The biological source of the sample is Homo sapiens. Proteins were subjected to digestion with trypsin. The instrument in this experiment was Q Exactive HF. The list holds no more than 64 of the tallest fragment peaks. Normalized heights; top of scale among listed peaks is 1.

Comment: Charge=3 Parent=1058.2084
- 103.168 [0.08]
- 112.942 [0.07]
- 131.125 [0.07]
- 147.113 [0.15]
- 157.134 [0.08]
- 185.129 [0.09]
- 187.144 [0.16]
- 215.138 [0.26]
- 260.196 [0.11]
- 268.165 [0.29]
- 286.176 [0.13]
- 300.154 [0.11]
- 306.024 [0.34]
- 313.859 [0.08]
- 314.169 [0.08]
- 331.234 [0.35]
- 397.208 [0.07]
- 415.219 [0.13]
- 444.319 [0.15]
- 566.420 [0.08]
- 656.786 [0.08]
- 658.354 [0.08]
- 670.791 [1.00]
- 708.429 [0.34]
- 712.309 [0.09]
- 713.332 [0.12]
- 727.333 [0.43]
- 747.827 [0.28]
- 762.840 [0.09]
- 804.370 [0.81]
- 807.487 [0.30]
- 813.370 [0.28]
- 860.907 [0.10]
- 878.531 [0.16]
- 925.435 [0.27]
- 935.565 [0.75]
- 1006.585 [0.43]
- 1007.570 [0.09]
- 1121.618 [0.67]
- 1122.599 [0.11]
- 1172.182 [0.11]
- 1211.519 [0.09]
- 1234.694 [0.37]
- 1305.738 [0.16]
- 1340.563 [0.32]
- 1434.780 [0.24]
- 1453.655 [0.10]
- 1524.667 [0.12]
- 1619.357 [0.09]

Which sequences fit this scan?
LADLM[Oxidation]EQHQEELATIEALDAGAVYTLALK 0.99

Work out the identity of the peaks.
y1 at 147.113 | y2 at 260.196 | y3 at 331.234 | y4 at 444.319 | y6 at 708.429 | y7 at 807.487 | y8 at 878.531 | y9 at 935.565 | y10 at 1006.585 | y11 at 1121.618 | y12 at 1234.694 | y13 at 1305.738 | y14 at 1434.780 | b2 at 185.129 | b3 at 300.154 | b10 at 1211.519 | b11 at 1340.563 | b11++ at 670.791 | b12 at 1453.655 | b12++ at 727.333 | b13++ at 762.840 | b14++ at 813.370 | b14-H2O++ at 804.370 | b15-H2O++ at 860.907 | b16-H2O++ at 925.435 | a2 at 157.134 | internal TI-CO at 187.144 | internal TI at 215.138 | internal LAT-H2O at 268.165 | internal LAT at 286.176 | internal ELA at 314.169 | internal ELAT at 415.219